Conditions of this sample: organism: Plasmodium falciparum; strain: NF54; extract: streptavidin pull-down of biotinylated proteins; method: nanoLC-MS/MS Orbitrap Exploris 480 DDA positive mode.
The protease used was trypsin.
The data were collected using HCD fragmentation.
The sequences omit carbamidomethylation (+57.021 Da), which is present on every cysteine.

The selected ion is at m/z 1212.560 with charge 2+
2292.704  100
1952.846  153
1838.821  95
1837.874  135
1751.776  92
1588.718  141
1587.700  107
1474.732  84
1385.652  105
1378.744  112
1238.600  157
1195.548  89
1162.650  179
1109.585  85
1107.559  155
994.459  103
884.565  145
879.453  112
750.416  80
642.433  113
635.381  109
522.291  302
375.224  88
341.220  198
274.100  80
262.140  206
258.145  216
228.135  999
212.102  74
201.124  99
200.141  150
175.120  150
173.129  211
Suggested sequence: INIMDSYDSFMLDEDIFIDK
Confidence: confident
Modifications: none | Molecular formula: C108H162N22O37S2 | Share of listed intensity explained: 58% | Cleavages seen: 14 of 19 | Observed mass: 2423.105 Da
Assigned peaks:
262.140 → y2 +DK
375.224 → y3 +I
522.291 → y4 +F
635.381 → y5 +I
750.416 → y6 +D
879.453 → y7 +E
994.459 → y8 +D
1107.559 → y9 +L
1238.600 → y10 +M
1385.652 → y11 +F
1587.700 → y13 +DS
1952.846 → y16 +DSY
228.135 → b2 +IN
341.220 → b3 +I
200.141 → a2